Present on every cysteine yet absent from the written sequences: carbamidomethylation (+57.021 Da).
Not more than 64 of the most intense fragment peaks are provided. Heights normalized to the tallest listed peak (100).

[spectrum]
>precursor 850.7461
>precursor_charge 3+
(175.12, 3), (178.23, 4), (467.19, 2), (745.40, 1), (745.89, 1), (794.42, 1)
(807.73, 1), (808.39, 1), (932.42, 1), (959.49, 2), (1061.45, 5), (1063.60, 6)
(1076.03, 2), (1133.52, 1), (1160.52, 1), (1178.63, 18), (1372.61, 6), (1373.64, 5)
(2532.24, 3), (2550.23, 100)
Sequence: ERDTMGELEVPDDRLYGAQTVR
Certainty: 0.90
Modifications: none; Elemental formula: C106H172N32O39S; Precursor mass error: -0.6 ppm; Explained intensity: 88%; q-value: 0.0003; From protein: fumarate hydratase (LOC113495603, A0A7E5VPI4); Position in protein: 41-62
Annotation:
m/z 2550.23: p
m/z 1178.63: y10
m/z 1372.61: b12
m/z 1063.60: y9
m/z 1061.45: b9
m/z 175.12: y1
m/z 959.49: y17²⁺
m/z 1160.52: b10
m/z 745.40: y13²⁺
m/z 807.73: y21³⁺
m/z 932.42: b8
m/z 794.42: y7

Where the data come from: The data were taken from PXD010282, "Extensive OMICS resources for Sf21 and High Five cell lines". Species listed for the study: Spodoptera frugiperda and Trichoplusia ni. Sample conditions: strain: High Five; material: cells; extract: tryptic peptides, high pH reversed-phase prefractionated; method: MaxQuant Andromeda peak list, HCD FTMS. Proteolysis was carried out with trypsin. Fragments with a clear isotope pattern were recalculated as singly charged ions.